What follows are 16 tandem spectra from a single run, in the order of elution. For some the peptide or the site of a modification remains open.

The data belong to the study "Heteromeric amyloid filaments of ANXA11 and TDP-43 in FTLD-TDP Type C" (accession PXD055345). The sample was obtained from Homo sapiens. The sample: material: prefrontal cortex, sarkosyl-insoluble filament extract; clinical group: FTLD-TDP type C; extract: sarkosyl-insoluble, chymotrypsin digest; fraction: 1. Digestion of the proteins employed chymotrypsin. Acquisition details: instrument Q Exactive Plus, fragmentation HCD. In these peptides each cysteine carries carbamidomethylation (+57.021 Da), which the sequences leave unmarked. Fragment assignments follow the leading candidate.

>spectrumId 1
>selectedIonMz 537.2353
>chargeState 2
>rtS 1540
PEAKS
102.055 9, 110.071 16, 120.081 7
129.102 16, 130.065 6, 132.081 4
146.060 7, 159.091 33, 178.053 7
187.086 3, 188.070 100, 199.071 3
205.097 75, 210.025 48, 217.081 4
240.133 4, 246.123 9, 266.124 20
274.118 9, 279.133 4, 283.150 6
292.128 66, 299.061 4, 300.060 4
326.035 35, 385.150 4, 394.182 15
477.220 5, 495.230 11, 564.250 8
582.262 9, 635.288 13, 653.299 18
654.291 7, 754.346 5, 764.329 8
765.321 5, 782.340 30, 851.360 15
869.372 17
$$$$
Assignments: y1+ +W at 205.097 | y2+ +S at 292.128 | b3+ +AGH at 266.124 | b4+ +Q at 394.182 | b5+ +T at 495.230 | b6+ +S at 582.262 | b7+ +A at 653.299 | b8+ +E at 782.340 | b9+ +S at 869.372 | y1-H2O+ at 187.086 | y2-H2O+ at 274.118 | b5-H2O+ at 477.220 | b6-H2O+ at 564.250 | b7-H2O+ at 635.288 | b8-H2O+ at 764.329 | b8-NH3+ at 765.321 | b9-H2O+ at 851.360 | a8+ at 754.346 | int. ES-H2O at 199.071 | int. ES at 217.081 | E immonium at 102.055 | H immonium at 110.071 | W immonium at 159.091
Putative peptide: AGHQTSAESW
Confidence: near certain
Precursor mass error: -1.2 ppm; Matched intensity: 60%; Precursor neutral mass: 1072.456 Da; Order taken from the database: A1-H3

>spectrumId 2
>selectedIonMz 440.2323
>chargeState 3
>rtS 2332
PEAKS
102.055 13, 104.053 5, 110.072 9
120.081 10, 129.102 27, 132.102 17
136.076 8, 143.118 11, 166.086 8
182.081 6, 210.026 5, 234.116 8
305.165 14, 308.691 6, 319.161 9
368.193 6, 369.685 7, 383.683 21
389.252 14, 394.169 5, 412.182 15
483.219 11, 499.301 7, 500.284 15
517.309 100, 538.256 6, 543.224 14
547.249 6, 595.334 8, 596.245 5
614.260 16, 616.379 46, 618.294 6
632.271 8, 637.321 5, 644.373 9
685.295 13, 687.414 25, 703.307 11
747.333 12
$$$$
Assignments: y1+ +L at 132.102 | y3+ +RT at 389.252 | y4+ +Q at 517.309 | y5+ +V at 616.379 | y5++ at 308.691 | y6+ +A at 687.414 | b6+ at 632.271 | b7+ +A at 703.307 | y4-H2O+ at 499.301 | y4-NH3+ at 500.284 | b4-H2O+ at 412.182 | b5-H2O+ at 543.224 | b6-H2O+ at 614.260 | b7-H2O+ at 685.295 | a1+ at 102.055 | M immonium at 104.053
Putative peptide: EGKDMAAVQRTL
Confidence: very likely
Precursor mass error: +3.0 ppm; Matched intensity: 60%; Precursor neutral mass: 1317.675 Da; Order taken from the database: E1-A6, R10-T11

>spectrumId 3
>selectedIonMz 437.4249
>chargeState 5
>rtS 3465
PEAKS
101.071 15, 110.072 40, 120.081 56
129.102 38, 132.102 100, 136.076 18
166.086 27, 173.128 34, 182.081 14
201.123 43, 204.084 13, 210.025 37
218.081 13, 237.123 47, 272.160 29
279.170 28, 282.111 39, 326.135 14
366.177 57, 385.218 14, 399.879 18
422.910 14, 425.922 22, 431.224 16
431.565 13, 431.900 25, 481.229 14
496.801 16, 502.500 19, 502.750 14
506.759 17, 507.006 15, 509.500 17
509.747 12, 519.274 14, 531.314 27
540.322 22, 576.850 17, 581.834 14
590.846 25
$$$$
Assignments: y1+ +L at 132.102 | b3++ +HCH at 218.081 | b4++ +Q at 282.111 | y9-H2O++ at 540.322 | int. RDL at 385.218 | Q immonium at 101.071 | H immonium at 110.072
Putative peptide: HCHQMGVVHRDLKPENLL
Confidence: toss-up
Precursor neutral mass: 2182.088 Da

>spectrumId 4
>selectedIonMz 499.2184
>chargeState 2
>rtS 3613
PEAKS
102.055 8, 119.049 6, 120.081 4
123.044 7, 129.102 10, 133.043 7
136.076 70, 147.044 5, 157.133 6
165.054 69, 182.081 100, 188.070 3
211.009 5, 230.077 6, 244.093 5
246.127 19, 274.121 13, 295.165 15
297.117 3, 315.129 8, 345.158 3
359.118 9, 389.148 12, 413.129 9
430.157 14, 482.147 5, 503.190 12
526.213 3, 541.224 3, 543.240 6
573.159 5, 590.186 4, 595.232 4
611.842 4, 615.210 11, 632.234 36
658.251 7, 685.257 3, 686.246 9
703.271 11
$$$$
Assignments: y1+ +Y at 182.081 | y2+ +L at 295.165 | b2+ +CI at 274.121 | b3+ +D at 389.148 | b4+ +N at 503.190 | b5+ +E at 632.234 | b6+ +A at 703.271 | b5-NH3+ at 615.210 | b6-H2O+ at 685.257 | b6-NH3+ at 686.246 | a1+ at 133.043 | a2+ at 246.127 | int. DN at 230.077 | int. NE at 244.093 | int. NEA-H2O at 297.117 | int. NEA at 315.129 | int. DNE at 359.118 | int. DNEA at 430.157 | E immonium at 102.055 | Y immonium at 136.076
Putative peptide: CIDNEALY
Confidence: very likely
Precursor mass error: -0.0 ppm; Matched intensity: 69%; Precursor neutral mass: 996.422 Da; Order taken from the database: C1-I2

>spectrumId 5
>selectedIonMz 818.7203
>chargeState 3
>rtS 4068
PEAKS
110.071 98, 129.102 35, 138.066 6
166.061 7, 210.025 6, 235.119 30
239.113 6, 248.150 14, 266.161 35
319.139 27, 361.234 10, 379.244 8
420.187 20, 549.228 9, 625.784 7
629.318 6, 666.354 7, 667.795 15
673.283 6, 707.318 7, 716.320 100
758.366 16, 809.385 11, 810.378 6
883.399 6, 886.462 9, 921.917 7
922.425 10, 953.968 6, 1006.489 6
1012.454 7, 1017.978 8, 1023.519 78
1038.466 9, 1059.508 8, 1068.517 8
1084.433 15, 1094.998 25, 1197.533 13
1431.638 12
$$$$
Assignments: y2+ +HY at 319.139 | y3+ +T at 420.187 | y4+ +E at 549.228 | y6+ +FI at 809.385 | y8+ +CD at 1084.433 | y9+ +L at 1197.533 | y10++ +H at 667.795 | y11+ +P at 1431.638 | y11++ at 716.320 | y17++ at 1038.466 | y18++ +L at 1094.998 | b2+ +HK at 266.161 | b3+ +L at 379.244 | b6+ +ATD at 666.354 | b9+ +KND at 1023.519 | b11++ +PH at 629.318 | b17++ at 1017.978 | b18++ +T at 1068.517 | y11-H2O++ at 707.318 | b2-H2O+ at 248.150 | b3-H2O+ at 361.234 | b9-NH3+ at 1006.489 | b18-H2O++ at 1059.508 | int. PH at 235.119 | int. TH at 239.113 | H immonium at 110.071
Putative peptide: HKLATDKNDPHLCDFIETHY
Confidence: near certain
Precursor mass error: -1.8 ppm; Matched intensity: 81%; Precursor neutral mass: 2453.139 Da; Order taken from the database: H1-K2, A4-D6, K7-D9, C13-D14, F15-I16, H19-Y20

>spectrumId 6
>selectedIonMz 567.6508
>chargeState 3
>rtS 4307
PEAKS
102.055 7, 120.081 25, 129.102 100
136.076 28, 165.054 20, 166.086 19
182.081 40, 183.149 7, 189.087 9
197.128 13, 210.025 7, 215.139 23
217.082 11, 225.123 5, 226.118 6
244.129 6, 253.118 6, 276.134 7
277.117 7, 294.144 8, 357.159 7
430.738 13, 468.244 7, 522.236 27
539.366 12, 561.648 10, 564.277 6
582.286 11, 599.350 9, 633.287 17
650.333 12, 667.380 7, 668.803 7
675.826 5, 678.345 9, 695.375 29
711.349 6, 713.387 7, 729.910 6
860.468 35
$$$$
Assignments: y1+ +F at 166.086 | y2+ +Q at 294.144 | y4+ +PM at 522.236 | y5+ +K at 650.333 | y7+ +PI at 860.468 | y7++ at 430.738 | y12++ at 729.910 | b6+ at 713.387 | y2-H2O+ at 276.134 | y2-NH3+ at 277.117 | b2-H2O+ at 225.123 | b4-H2O+ at 468.244 | b5-H2O+ at 582.286 | b6-H2O+ at 695.375 | a1+ at 102.055 | a2+ at 215.139 | precursor-H2O+++ at 561.648 | int. DK at 244.129 | int. PMQ at 357.159 | F immonium at 120.081
Putative peptide: ELDKNLKPIKPMQF
Confidence: near certain
Precursor mass error: -1.5 ppm; Matched intensity: 45%; Precursor neutral mass: 1699.931 Da; Order taken from the database: E1-L2, D3-L6, P8-I9, P11-M12

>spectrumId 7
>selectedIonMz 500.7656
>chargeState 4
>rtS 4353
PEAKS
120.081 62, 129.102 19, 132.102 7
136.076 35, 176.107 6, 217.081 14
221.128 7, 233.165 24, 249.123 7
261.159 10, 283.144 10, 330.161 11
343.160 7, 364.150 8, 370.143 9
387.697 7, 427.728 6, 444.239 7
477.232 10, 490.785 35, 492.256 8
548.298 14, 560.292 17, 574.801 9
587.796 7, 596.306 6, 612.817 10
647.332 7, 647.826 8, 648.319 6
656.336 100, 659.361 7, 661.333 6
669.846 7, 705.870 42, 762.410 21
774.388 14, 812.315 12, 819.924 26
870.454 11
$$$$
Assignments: y8++ at 490.785 | y9++ +D at 548.298 | y10++ +E at 612.817 | y11++ +S at 656.336 | y12++ +V at 705.870 | y13++ +L at 762.410 | y14++ +D at 819.924 | y15++ +T at 870.454 | b2+ +IF at 261.159 | b4+ +TD at 477.232 | y11-H2O++ at 647.332 | y11-NH3++ at 647.826 | a2+ at 233.165 | int. TD at 217.081 | int. FT-CO at 221.128 | int. FT at 249.123 | int. FTD at 364.150 | F immonium at 120.081 | Y immonium at 136.076
Putative peptide: IFTDLVSEDTRKGTVRY
Confidence: near certain
Precursor mass error: -2.1 ppm; Matched intensity: 71%; Precursor neutral mass: 1999.033 Da; Order taken from the database: I1-F2, T10-Y17

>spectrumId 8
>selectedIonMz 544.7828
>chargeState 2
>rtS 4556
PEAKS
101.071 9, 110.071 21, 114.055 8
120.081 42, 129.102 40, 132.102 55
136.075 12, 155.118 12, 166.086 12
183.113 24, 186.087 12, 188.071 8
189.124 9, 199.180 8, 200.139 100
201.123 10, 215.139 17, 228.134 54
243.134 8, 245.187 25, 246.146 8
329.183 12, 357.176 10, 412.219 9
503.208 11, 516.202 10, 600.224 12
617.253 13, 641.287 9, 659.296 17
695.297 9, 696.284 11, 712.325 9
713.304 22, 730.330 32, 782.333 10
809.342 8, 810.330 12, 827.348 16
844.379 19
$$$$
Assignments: y1+ +L at 132.102 | y2+ +I at 245.187 | b2+ +NL at 228.134 | b3+ +T at 329.183 | b6+ +TDN at 659.296 | b7+ +A at 730.330 | b8+ +N at 844.379 | b4-H2O+ at 412.219 | b6-H2O+ at 641.287 | b7-H2O+ at 712.325 | b7-NH3+ at 713.304 | b8-NH3+ at 827.348 | a2+ at 200.139 | int. NA at 186.087 | int. LT at 215.139
Putative peptide: NLTTDNANIL
Confidence: very likely
Precursor mass error: +0.1 ppm; Matched intensity: 55%; Precursor neutral mass: 1087.551 Da; Order taken from the database: N1-L2, T4-N6

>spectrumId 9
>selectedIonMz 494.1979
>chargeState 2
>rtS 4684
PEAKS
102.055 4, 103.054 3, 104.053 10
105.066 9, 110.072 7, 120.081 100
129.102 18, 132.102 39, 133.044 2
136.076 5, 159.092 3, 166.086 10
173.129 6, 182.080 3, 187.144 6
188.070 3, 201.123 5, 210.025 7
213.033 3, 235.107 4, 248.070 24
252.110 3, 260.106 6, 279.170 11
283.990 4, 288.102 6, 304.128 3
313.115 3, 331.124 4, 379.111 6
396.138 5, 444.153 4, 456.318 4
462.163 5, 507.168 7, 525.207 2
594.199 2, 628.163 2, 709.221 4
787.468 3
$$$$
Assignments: y1+ +L at 132.102 | y2+ +F at 279.170 | b2+ +SC at 248.070 | b3+ +M at 379.111 | b4+ +Q at 507.168 | b5+ +S at 594.199 | b6+ +D at 709.221 | int. MQ at 260.106 | int. QSD-H2O at 313.115 | int. QSD at 331.124 | int. MQSD at 462.163 | M immonium at 104.053 | F immonium at 120.081 | C(cam) immonium at 133.044
Putative peptide: SCMQSDFL
Confidence: very likely
Precursor mass error: -2.5 ppm; Matched intensity: 63%; Precursor neutral mass: 986.381 Da; Order taken from the database: S1-C2

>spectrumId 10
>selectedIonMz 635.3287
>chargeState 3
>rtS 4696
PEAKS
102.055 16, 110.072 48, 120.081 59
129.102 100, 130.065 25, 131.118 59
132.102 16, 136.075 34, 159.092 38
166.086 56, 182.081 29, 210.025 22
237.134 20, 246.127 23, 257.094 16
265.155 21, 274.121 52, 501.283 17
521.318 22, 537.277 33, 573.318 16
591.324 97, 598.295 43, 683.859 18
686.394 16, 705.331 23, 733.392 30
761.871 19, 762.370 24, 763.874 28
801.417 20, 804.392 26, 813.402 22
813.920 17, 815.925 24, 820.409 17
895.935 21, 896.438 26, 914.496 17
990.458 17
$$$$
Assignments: y1+ +F at 166.086 | y2+ +V at 265.155 | y4+ +HV at 501.283 | y6+ +GK at 686.394 | y7+ +D at 801.417 | y8+ +L at 914.496 | y14++ at 815.925 | y15++ +C at 895.935 | b2+ +IC at 274.121 | b7+ at 804.392 | b8+ +W at 990.458 | b14++ at 820.409 | b13-H2O++ at 761.871 | b13-NH3++ at 762.370 | a2+ at 246.127 | int. HV at 237.134 | E immonium at 102.055 | H immonium at 110.072 | F immonium at 120.081 | W immonium at 159.092 | y15++ M+1 at 896.438
Putative peptide: ICTAKTEWLDGKHVVF
Confidence: near certain
Precursor mass error: -1.0 ppm; Matched intensity: 47%; Precursor neutral mass: 1902.964 Da; Order taken from the database: T3-E7, G11-K12, H13-V14

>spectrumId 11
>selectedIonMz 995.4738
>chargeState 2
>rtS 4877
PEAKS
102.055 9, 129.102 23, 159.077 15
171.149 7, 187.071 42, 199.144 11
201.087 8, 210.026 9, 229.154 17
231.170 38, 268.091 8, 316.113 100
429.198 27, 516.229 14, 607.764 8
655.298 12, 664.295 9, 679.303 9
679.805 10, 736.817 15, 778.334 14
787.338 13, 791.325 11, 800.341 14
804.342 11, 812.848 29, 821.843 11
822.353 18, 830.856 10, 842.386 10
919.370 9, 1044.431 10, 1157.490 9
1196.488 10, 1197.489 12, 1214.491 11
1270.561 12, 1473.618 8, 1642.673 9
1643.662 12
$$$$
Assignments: y2+ +VL at 231.170 | b2+ +DA at 187.071 | b3+ +E at 316.113 | b4+ +L at 429.198 | b5+ +S at 516.229 | b7+ +QM(+15.99) at 791.325 | b8+ +Q at 919.370 | b10+ +TH at 1157.490 | b11+ +I at 1270.561 | b12++ +S at 679.303 | b13++ +D at 736.817 | b14++ +T at 787.338 | b15++ +S at 830.856 | b14-H2O++ at 778.334 | b15-NH3+ at 1643.662 | b15-H2O++ at 821.843 | b15-NH3++ at 822.353 | a2+ at 159.077 | int. VV-CO at 171.149 | int. VV at 199.144 | int. AE at 201.087 | E immonium at 102.055 | b12++ M+1 at 679.805
Putative peptide: DAELSQM(+15.99)QTHISDTSVVL
Confidence: near certain
Precursor mass error: -1.5 ppm; Matched intensity: 67%; Precursor neutral mass: 1988.933 Da; Order taken from the database: D1-A2, Q6-M7, T9-H10, V17-L18

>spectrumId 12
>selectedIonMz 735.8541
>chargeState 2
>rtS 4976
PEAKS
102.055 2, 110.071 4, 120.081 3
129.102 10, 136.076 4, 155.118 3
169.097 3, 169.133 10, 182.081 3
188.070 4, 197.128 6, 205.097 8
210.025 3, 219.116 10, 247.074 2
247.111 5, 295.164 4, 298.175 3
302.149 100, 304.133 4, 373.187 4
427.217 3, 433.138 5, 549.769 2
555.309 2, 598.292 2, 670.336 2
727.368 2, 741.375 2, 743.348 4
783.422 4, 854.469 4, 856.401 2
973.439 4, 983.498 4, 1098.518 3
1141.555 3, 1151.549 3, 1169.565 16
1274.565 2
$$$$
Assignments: y1+ +W at 205.097 | y2+ +P at 302.149 | y3+ +A at 373.187 | y11+ at 1274.565 | b2+ +PV at 197.128 | b3+ +T at 298.175 | b4+ +E at 427.217 | b5+ +K at 555.309 | b6+ +D at 670.336 | b7+ +L at 783.422 | b8+ +A at 854.469 | b9+ +E at 983.498 | b10+ +D at 1098.518 | b10++ at 549.769 | b11+ +A at 1169.565 | b11-H2O+ at 1151.549 | a2+ at 169.133 | int. AP at 169.097 | E immonium at 102.055
Putative peptide: PVTEKDLAEDAPW
Confidence: very likely
Precursor mass error: -6.9 ppm; Matched intensity: 68%; Precursor neutral mass: 1469.694 Da; Order taken from the database: P1-V2

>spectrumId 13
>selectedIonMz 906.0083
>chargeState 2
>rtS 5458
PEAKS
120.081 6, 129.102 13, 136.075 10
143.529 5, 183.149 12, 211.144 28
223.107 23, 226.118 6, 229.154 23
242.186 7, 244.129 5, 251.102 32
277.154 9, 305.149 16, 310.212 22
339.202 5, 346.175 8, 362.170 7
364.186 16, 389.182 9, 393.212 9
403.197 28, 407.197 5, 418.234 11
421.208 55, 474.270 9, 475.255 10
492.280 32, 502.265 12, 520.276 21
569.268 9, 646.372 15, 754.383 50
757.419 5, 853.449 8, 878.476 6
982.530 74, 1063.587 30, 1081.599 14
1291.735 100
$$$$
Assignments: y2+ +PL at 229.154 | y7+ at 757.419 | y9+ +PQ at 982.530 | y10+ +V at 1081.599 | y12+ +PI at 1291.735 | y12++ at 646.372 | b2+ +SY at 251.102 | b3+ +L at 364.186 | b4+ +G at 421.208 | b5+ +V at 520.276 | y2-H2O+ at 211.144 | y10-H2O+ at 1063.587 | b3-H2O+ at 346.175 | b4-H2O+ at 403.197 | b5-H2O+ at 502.265 | a2+ at 223.107 | a4+ at 393.212 | a5+ at 492.280 | int. PQ at 226.118 | int. YL at 277.154 | int. VPI at 310.212 | int. PQSQQ at 569.268 | Y immonium at 136.075
Putative peptide: SYLGVPIVPQSQQGKPL
Confidence: near certain
Precursor mass error: +1.7 ppm; Matched intensity: 76%; Precursor neutral mass: 1810.002 Da; Order taken from the database: S1-Y2, P6-I7, P9-Q10, S11-K15, P16-L17

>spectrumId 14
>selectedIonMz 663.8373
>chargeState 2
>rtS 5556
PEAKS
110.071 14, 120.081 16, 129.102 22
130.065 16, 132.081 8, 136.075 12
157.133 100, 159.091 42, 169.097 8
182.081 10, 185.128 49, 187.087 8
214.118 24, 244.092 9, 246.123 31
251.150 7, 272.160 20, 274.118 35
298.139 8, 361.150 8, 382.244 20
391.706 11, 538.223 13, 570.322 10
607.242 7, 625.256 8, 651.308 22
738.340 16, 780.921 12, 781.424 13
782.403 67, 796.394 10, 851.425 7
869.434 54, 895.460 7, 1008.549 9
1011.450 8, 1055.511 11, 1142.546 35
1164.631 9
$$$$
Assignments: y3+ +HLL at 382.244 | y5+ +ST at 570.322 | y7+ +PD at 782.403 | y7++ at 391.706 | y8+ +S at 869.434 | y9+ +W at 1055.511 | y10+ +S at 1142.546 | b2+ +AI at 185.128 | b3+ +S at 272.160 | y8-H2O+ at 851.425 | a2+ at 157.133 | int. SW-CO at 246.123 | int. HL at 251.150 | int. SW at 274.118 | int. SWS at 361.150 | int. PDSTH at 538.223 | int. PDSTHL at 651.308 | H immonium at 110.071 | W immonium at 159.091
Putative peptide: AISWSPDSTHLL
Confidence: near certain
Precursor mass error: -1.1 ppm; Matched intensity: 70%; Precursor neutral mass: 1325.660 Da; Order taken from the database: A1-I2, P6-D7, S8-T9, H10-L12

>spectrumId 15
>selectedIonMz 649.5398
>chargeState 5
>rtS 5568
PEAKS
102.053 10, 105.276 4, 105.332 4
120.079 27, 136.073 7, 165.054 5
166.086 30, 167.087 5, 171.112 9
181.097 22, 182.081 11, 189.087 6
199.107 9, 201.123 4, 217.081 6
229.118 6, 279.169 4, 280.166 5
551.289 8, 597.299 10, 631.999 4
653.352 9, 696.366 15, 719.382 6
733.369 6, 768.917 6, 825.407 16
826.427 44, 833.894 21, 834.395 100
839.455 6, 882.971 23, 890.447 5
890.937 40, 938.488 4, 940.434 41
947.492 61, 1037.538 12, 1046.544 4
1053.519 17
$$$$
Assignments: y1+ +Y at 182.081 | y5+ at 597.299 | y6+ +V at 696.366 | y7+ +E at 825.407 | y8+ +D at 940.434 | y9+ +I at 1053.519 | b2+ +SE at 217.081 | b14++ at 719.382 | b15++ +V at 768.917 | b16++ +D at 826.427 | b16+++ at 551.289 | b17++ +L at 882.971 | b18++ +E at 947.492 | b18+++ at 631.999 | b20++ +PT at 1046.544 | b18-H2O++ at 938.488 | b20-H2O++ at 1037.538 | a2+ at 189.087 | int. AV at 171.112 | int. PT-H2O at 181.097 | int. PT at 199.107 | int. TV at 201.123 | int. DL at 229.118 | E immonium at 102.053 | F immonium at 120.079 | Y immonium at 136.073
Putative peptide: SETGAGKHVPRAVFVDLEPTVIDEVRTGTY
Confidence: very likely
Precursor mass error: +1.7 ppm; Matched intensity: 61%; Precursor neutral mass: 3242.663 Da; Order taken from the database: S1-E2, T3-F14, P19-T20, R26-T29

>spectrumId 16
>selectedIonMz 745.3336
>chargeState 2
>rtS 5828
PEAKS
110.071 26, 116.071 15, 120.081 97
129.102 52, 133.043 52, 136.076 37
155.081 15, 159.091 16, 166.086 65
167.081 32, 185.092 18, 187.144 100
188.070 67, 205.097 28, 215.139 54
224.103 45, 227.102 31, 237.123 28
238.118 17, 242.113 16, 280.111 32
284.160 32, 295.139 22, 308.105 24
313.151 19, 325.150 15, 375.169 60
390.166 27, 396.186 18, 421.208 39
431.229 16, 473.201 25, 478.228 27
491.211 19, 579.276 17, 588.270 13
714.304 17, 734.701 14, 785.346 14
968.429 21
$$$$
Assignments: y1+ +F at 166.086 | y2+ +A at 237.123 | y4+ +PS at 421.208 | y5+ +G at 478.228 | y6+ +T at 579.276 | y9+ +PEY at 968.429 | b2+ +TI at 215.139 | b3+ +C at 375.169 | a2+ at 187.144 | int. GP at 155.081 | int. PS-H2O at 167.081 | int. PS at 185.092 | int. GPS-H2O at 224.103 | int. PE at 227.102 | int. GPS at 242.113 | int. CF-CO at 280.111 | int. CF at 308.105 | int. GPSA at 313.151 | int. PEY at 390.166 | int. PEYT at 491.211 | F immonium at 120.081 | C(cam) immonium at 133.043 | Y immonium at 136.076
Putative peptide: TICFPEYTGPSAF
Confidence: near certain
Precursor mass error: -4.6 ppm; Matched intensity: 68%; Precursor neutral mass: 1488.653 Da; Order taken from the database: T1-I2, P5-Y7, P10-S11